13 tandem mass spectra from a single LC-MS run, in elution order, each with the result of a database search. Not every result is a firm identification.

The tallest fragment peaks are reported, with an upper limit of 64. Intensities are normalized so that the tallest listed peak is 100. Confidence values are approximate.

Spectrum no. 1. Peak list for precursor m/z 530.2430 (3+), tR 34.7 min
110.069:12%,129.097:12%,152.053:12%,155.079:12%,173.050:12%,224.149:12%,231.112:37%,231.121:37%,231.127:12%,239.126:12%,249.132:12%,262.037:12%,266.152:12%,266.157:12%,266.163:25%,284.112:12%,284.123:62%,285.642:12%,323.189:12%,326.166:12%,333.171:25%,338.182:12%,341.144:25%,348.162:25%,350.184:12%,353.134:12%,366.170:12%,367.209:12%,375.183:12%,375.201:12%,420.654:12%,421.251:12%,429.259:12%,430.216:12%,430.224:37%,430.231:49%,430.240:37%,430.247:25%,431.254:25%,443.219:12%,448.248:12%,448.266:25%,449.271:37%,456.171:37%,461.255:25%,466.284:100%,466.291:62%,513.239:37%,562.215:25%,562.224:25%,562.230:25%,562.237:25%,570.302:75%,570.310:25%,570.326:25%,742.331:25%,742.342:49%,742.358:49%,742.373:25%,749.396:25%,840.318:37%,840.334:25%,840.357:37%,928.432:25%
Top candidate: KHTVPGEGDAS(+79.97)PADK
Confidence: 90%
Bonds covered: 6 of 14; Protein: DEK-C domain-containing protein (CHLRE_12g513150v5, A8JH97)
What each peak is:
333.171  y3
430.231  y4
840.318  y8
420.654  y8²⁺
562.215  y11²⁺
266.163  b2
367.209  b3
466.284  b4
749.396  b7
375.201  b7²⁺
742.331  y8-H3PO4
513.239  y11-H3PO4²⁺
249.132  b2-NH3
350.184  b3-NH3
448.266  b4-H2O
284.123  PGE internal
338.182  HTV internal
341.144  PGEG internal
456.171  PGEGD internal
110.069  immonium H

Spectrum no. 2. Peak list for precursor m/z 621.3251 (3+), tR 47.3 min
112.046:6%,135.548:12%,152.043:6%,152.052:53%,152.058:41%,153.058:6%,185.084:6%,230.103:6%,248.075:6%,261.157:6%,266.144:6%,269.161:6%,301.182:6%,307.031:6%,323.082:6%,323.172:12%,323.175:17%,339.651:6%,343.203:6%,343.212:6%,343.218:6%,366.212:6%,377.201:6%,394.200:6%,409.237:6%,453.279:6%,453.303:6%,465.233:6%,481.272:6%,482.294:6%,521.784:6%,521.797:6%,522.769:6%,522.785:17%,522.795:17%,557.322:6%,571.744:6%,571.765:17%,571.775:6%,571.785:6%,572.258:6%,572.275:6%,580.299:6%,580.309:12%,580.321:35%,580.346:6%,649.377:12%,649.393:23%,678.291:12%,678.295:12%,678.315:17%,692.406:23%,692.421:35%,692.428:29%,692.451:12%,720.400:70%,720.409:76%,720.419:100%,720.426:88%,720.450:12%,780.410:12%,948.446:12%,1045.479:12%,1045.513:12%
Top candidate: RPQVPAAPPAGAAPAS(+79.97)PAR
Confidence: 90%
Bonds covered: 8 of 18; Protein: PH domain-containing protein (CHLRE_02g119150v5, A0A2K3E3I8)
What each peak is:
343.212  y3
678.295  y6
339.651  y6²⁺
948.446  y10
1045.479  y11
571.775  y12²⁺
649.377  b6
720.419  b7
409.237  b8²⁺
521.797  b11²⁺
557.322  b12²⁺
580.321  y6-H3PO4
522.785  y12-H3PO4²⁺
692.421  a7
323.172  PPAG internal
572.275  y12²⁺ M+1

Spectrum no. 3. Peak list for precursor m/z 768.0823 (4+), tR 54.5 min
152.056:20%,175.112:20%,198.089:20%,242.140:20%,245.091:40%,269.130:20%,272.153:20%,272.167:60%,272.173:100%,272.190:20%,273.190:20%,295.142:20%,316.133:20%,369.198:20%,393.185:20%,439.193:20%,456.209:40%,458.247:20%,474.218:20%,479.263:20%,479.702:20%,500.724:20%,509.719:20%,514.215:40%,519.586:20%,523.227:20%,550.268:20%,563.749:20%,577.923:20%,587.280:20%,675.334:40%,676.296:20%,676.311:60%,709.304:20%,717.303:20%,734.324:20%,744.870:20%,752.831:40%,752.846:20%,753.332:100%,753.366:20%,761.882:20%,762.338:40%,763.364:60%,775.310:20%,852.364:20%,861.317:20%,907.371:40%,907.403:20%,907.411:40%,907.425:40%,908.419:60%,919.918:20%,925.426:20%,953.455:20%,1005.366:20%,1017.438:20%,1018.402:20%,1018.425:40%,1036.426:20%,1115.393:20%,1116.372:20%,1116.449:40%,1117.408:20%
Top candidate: RDDTVM(+15.99)SHSVFGSSPM(+15.99)AVQGSSGYDS(+79.97)PR
Confidence: 70%
Other candidates: RDDTVM(+15.99)SHSVFGSSPM(+15.99)AVQGSSGY(+79.97)DSPR - 15%; anything else - 15%
Localization is not certain.
Protein: Pyruvate kinase (CHLRE_06g280950v5, A0A2K3DPM5)
What each peak is under the best match:
272.173  y2
861.317  y7
1005.366  y9
587.280  b5
734.324  b6
479.702  b8²⁺
523.227  b9²⁺
676.311  y6-H3PO4
907.403  y9-H3PO4
1115.393  y10-H2O
1116.449  y21-NH3²⁺
514.215  b9-H2O²⁺
563.749  b10-H2O²⁺
709.304  b13-H2O²⁺
752.831  b14-H2O²⁺
753.332  b14-NH3²⁺
316.133  PM(+15.99)A internal

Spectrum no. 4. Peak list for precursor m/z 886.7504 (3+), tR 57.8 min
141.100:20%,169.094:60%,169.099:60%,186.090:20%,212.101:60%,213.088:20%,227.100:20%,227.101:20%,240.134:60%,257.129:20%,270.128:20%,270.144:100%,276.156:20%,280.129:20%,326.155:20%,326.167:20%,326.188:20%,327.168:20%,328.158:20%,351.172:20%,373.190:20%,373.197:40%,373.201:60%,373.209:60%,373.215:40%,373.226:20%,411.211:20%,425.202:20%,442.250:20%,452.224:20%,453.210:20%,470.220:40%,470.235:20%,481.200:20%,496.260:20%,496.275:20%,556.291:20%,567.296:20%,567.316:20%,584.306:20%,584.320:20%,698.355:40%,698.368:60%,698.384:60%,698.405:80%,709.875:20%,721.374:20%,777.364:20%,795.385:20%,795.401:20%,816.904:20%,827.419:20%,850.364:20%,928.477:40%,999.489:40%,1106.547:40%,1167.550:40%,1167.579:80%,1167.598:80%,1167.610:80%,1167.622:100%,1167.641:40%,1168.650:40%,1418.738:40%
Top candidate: GGAAPAAAGDASGSTPAT(+79.97)PAATEPLDPEK
Confidence: 80%
Other candidates: GGAAPAAAGDASGST(+79.97)PATPAATEPLDPEK - 5%; anything else - 15%
Localization is not certain.
Protein: valine--tRNA ligase (CHLRE_12g537100v5, A0A2K3D577)
What each peak is under the best match:
276.156  y2
373.209  y3
698.368  y6
827.419  y7
928.477  y8
999.489  y9
1167.598  y11
584.306  y11²⁺
186.090  b3
257.129  b4
496.260  b7
567.296  b8
470.220  y4-H2O
1418.738  y14-H3PO4
709.875  y14-H3PO4²⁺

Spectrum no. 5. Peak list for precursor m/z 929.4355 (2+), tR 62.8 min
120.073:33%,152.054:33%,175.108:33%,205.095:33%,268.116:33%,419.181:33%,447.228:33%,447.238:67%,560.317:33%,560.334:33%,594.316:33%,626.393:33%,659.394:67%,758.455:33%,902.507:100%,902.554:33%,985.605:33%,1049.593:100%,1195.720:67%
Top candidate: TGASDS(+79.97)PLM(+15.99)GSVVLGNTR
Confidence: 70%
Other candidates: TGAS(+79.97)DSPLM(+15.99)GSVVLGNTR - 10%; T(+79.97)GASDSPLM(+15.99)GSVVLGNTR - 5%
Localization is not certain.
Protein: non-specific serine/threonine protein kinase (CHLRE_10g443300v5, Q6UPR1)
What each peak is under the best match:
447.228  y4
560.317  y5
659.394  y6
758.455  y7
902.507  y9

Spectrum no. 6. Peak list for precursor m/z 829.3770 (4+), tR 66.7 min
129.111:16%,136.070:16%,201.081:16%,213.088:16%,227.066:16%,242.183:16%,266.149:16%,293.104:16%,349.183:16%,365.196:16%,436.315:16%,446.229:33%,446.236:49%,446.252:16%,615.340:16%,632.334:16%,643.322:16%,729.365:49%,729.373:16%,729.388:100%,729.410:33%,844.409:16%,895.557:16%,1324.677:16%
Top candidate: IKLVEQALDAM(+15.99)GDEDS(+79.97)GDEDGDADPSVPSSR
Confidence: 60%
Other candidates: anything else - 40%
What each peak is:
349.183  y3
446.236  y4
632.334  y6
729.388  y7
365.196  y7²⁺
844.409  y8
242.183  b2
895.557  b8
213.088  DP internal

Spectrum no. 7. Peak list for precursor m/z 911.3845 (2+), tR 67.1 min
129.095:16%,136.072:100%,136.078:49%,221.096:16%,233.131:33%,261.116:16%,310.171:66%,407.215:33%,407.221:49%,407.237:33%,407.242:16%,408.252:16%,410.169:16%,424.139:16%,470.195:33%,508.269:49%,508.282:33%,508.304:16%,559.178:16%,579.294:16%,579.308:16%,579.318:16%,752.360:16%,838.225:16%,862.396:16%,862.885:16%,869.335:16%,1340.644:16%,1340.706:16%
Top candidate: YGYGS(+79.97)DDEYIATPYK
Confidence: 45%
Other candidates: YGY(+79.97)GSDDEYIATPYK - 25%; YGYGSDDEY(+79.97)IATPYK - 20%
Localization is not certain.
Protein: Uncharacterized protein (CHLRE_10g430350v5, A0A2K3D9T9)
What each peak is under the best match:
310.171  y2
407.237  y3
508.282  y4
579.318  y5
221.096  b2
838.225  b7
862.396  precursor-H3PO4²⁺
136.078  immonium Y

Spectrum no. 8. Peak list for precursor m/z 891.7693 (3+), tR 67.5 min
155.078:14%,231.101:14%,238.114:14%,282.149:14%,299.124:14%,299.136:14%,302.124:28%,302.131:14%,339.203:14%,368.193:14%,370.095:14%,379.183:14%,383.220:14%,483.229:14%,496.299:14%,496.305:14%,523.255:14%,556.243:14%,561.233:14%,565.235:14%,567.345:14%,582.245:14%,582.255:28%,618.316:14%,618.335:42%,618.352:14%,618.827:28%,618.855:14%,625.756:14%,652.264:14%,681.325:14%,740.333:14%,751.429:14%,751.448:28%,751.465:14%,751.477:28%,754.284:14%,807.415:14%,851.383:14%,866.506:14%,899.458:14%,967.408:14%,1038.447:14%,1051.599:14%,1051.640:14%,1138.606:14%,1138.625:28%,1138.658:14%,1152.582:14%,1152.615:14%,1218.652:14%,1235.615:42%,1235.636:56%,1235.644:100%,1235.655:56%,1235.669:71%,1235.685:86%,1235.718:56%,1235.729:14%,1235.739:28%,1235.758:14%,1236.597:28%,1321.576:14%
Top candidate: TST(+79.97)PTADNVATEAVPSNADALALHAR
Confidence: 40%
Other candidates: T(+79.97)STPTADNVATEAVPSNADALALHAR - 20%; TS(+79.97)TPTADNVATEAVPSNADALALHAR - 15%; TSTPT(+79.97)ADNVATEAVPSNADALALHAR - 10%; anything else - 15%
Localization is not certain.
Protein: Probable M18 family aminopeptidase 2 (CHLRE_10g435300v5, A0A2K3DA52)
What each peak is under the best match:
383.220  y3
496.299  y4
567.345  y5
751.465  y7
866.506  y8
1138.606  y11
1235.644  y12
618.335  y12²⁺
1152.582  y23²⁺
370.095  b3
754.284  b7
1218.652  y12-NH3

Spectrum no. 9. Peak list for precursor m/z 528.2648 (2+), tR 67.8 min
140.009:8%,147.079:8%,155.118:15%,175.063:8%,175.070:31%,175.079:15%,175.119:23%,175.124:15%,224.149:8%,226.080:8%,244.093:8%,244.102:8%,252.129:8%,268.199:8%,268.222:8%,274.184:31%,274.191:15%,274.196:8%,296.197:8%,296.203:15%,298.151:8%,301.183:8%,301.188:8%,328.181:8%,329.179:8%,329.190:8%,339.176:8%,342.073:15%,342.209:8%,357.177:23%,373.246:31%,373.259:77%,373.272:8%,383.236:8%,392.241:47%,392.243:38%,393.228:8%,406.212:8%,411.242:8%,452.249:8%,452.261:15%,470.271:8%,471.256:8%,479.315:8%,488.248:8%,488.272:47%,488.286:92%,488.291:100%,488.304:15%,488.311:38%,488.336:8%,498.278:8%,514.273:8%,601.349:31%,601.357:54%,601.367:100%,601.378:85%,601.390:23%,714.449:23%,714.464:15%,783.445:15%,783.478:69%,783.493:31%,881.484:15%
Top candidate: SSS(+79.97)LLDVVR
Confidence: 98%
Bonds covered: 7 of 8; Protein: AAA+ ATPase domain-containing protein (CHLRE_17g747247v5, A0A2K3CS49)
What each peak is:
175.119  y1
274.184  y2
373.259  y3
488.286  y4
601.367  y5
301.188  y5²⁺
714.449  y6
175.070  b2
342.073  b3
470.271  y4-H2O
471.256  y4-NH3
783.478  y7-H3PO4
392.241  y7-H3PO4²⁺
244.093  b3-H3PO4
357.177  b4-H3PO4
147.079  a2

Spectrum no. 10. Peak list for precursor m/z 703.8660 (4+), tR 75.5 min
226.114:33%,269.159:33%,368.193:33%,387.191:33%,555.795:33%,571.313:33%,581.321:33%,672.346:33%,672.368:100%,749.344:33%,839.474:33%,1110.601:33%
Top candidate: TFGVDASAAAPVAM(+15.99)AAIAAPGAAAAPAVEEK
Confidence: 60%
Other candidates: anything else - 40%
What each peak is:
672.346  y6
1110.601  y12
555.795  y12²⁺
749.344  b8
387.191  y3-H2O
368.193  PGAAA internal

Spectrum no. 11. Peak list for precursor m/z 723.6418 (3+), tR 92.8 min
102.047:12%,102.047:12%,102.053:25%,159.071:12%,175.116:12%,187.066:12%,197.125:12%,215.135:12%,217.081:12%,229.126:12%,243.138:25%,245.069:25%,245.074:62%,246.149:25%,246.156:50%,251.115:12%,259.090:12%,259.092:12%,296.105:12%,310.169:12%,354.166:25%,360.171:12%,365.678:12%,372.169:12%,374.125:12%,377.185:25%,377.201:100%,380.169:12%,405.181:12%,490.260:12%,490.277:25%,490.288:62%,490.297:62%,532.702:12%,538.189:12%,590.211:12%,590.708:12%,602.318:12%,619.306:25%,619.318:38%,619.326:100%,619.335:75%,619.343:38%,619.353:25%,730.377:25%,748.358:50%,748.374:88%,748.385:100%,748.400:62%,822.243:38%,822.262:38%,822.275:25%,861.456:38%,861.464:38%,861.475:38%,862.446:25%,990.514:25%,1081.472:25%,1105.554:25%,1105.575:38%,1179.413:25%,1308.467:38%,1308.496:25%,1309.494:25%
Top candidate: DASHS(+79.97)EDLEDELEELMAR
Confidence: 50%
Other candidates: DAS(+79.97)HSEDLEDELEELMAR - 40%
Localization is not certain.
Protein: Fungal lipase-like domain-containing protein (CHLRE_03g155250v5, A0A2K3DVY9)
What each peak is under the best match:
175.116  y1
246.156  y2
377.201  y3
490.277  y4
619.326  y5
310.169  y5²⁺
748.358  y6
861.456  y7
822.243  b7
229.126  y2-NH3
360.171  y3-NH3
365.678  y6-H2O²⁺

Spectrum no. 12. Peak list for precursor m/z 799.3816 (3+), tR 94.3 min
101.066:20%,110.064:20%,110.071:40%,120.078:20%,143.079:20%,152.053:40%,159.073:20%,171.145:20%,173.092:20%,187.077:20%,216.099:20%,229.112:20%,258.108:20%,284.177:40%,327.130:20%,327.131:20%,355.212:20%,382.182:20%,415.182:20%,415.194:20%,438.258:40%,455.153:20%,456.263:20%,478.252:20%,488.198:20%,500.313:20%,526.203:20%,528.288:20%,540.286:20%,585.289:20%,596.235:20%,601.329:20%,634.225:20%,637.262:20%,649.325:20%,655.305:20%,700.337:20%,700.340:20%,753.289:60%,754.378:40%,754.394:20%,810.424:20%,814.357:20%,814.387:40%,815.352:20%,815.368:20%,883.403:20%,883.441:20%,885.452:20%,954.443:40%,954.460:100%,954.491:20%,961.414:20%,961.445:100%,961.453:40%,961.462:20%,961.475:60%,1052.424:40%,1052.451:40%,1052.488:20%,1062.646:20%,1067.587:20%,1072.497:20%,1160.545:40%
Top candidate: ASGLT(+79.97)QDVEAIAAQFNDETAHK
Confidence: 95%
Bonds covered: 11 of 21; Protein: Uncharacterized protein (CHLRE_13g603500v5, A0A2K3D193)
What each peak is:
284.177  y2
355.212  y3
456.263  y4
585.289  y5
700.337  y6
814.357  y7
961.445  y8
1160.545  y10
216.099  b3
753.289  b7
1052.424  b10
438.258  y4-H2O
1072.497  y9-NH3
540.286  b6-H3PO4
655.305  b7-H3PO4
754.378  b8-H3PO4
883.403  b9-H3PO4
954.460  b10-H3PO4
110.071  immonium H

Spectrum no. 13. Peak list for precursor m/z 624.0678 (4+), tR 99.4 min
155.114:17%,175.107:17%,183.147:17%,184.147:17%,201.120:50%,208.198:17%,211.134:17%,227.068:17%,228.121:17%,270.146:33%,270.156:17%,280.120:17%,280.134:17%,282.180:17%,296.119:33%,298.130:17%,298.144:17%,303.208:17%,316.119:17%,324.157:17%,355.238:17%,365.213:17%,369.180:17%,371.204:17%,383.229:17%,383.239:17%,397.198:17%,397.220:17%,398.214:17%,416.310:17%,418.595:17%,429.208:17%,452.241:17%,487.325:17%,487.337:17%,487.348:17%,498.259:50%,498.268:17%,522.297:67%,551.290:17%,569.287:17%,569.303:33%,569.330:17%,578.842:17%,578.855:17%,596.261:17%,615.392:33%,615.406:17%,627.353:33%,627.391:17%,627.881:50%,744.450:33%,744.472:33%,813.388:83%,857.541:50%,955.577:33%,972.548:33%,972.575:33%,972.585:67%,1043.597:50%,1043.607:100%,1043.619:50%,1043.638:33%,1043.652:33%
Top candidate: SLS(+79.97)LDAEDLDTPIADLEQALKR
Confidence: 55%
Other candidates: SLSLDAEDLDT(+79.97)PIADLEQALKR - 25%; S(+79.97)LSLDAEDLDTPIADLEQALKR - 20%
Localization is not certain.
Protein: UVR domain-containing protein (CHLRE_08g375950v5, A0A2K3DHP6)
What each peak is under the best match:
303.208  y2
487.337  y4
615.392  y5
744.450  y6
972.548  y8
1043.597  y9
522.297  y9²⁺
578.842  y10²⁺
627.353  y11²⁺
201.120  b2
270.146  b3-H3PO4
383.229  b4-H3PO4
498.259  b5-H3PO4
569.287  b6-H3PO4
282.180  PIA internal

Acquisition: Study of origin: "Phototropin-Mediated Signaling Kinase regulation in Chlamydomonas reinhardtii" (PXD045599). The material is from Chlamydomonas reinhardtii. Phosphoproteomics of Chlamydomonas reinhardtii wild type and phototropin mutant cells to find kinases in the phototropin signaling pathway. Cells were dark acclimated and then exposed to blue light. Proteolysis was carried out with trypsin. Data were collected on TripleTOF 5600.